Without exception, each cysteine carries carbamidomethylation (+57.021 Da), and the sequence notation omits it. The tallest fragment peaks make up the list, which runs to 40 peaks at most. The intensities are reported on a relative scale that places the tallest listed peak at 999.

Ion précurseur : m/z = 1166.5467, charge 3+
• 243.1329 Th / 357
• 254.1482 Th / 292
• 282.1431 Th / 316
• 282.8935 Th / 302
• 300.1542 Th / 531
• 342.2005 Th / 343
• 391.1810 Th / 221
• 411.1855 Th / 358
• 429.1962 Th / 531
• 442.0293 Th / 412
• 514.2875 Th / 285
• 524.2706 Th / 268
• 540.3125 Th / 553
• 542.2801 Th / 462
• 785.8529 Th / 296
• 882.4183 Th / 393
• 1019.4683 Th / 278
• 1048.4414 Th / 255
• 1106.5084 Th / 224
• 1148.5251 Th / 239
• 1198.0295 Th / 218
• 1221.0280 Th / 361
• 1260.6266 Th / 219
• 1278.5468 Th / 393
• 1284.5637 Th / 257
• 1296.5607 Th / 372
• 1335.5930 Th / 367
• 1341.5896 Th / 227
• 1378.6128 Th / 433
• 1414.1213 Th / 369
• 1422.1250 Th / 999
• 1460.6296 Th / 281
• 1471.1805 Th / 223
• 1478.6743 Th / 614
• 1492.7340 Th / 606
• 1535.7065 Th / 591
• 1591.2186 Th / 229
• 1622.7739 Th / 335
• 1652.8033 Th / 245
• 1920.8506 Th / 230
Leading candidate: EAVELLSSLDETYQHCGAAYIQHNTYIDEK (confidence 90%)
Modified residues: only the fixed ones
Molecular formula: C152H229N39O54S
Theoretical neutral mass: 3496.6093 Da
Intensity explained: 52%
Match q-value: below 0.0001
Source protein: Plakophilin 1b (PKP1, A0A671YUV4)
Location: 278-307
Organism: Sparus aurata
Measured neutral mass: 3496.618 Da
Order taken from the database: E1-V3, S8-L9, D10-C16, G17-Y20, I21-Q22, N24-I27, D28-K30
Ion assignments: 243.1329 -> internal EL, 282.1431 -> b3-H2O, 300.1542 -> b3, 342.2005 -> internal VEL, 391.1810 -> y3, 411.1855 -> b4-H2O, 429.1962 -> b4, 514.2875 -> a5, 524.2706 -> b5-H2O, 542.2801 -> b5, 882.4183 -> y7, 1019.4683 -> y8, 1260.6266 -> y10, 1278.5468 -> y21 2+, 1378.6128 -> y23 2+, 1422.1250 -> y24 2+, 1478.6743 -> y25 2+, 1591.2186 -> y27-NH3 2+, 1622.7739 -> y14

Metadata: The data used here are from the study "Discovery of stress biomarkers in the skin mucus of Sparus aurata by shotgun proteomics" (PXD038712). The biological material was derived from Sparus aurata. Protease for the digest: trypsin. Instrument: Q Exactive.